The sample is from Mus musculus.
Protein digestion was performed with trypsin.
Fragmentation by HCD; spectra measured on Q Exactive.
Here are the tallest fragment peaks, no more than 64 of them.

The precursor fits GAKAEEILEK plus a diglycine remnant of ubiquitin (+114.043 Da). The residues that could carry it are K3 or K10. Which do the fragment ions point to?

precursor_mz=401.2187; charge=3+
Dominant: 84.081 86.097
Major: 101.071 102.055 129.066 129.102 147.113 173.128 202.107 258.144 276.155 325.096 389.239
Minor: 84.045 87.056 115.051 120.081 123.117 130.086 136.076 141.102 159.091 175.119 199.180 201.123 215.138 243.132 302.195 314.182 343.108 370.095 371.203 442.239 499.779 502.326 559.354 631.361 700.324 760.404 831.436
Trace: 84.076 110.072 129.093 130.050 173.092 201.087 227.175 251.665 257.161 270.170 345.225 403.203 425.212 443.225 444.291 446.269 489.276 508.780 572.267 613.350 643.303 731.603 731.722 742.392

Ion(s) y1+ at 147.113, y2+ at 276.155 and y3+ at 389.239: match for K3, no match for K10. K3 bears the modification, and the peptide is GAK[+114.0429]AEEILEK.

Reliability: almost certain, 99%
Peak annotations: {"86.097": "immonium L/I", "84.081": "immonium K-NH3", "389.239": "y3+", "129.102": "y1-H2O+", "147.113": "y1+", "101.071": "a2+", "102.055": "immonium E", "276.155": "y2+", "258.144": "y2-H2O+", "129.066": "b2+", "631.361": "y5+", "371.203": "b3+", "215.138": "EI-CO internal", "130.086": "y1-NH3+", "502.326": "y4+", "314.182": "AK[+114.0429] internal", "84.045": "immonium E-H2O", "243.132": "EI internal", "700.324": "b6+", "442.239": "b4+", "199.180": "IL-CO internal", "760.404": "y6+", "173.092": "AE-CO internal", "201.087": "AE internal", "251.665": "y4++", "443.225": "K[+114.0429]AE internal", "613.350": "y5-H2O+", "742.392": "y6-H2O+", "425.212": "b4-NH3+", "572.267": "K[+114.0429]AEE internal", "227.175": "IL internal"}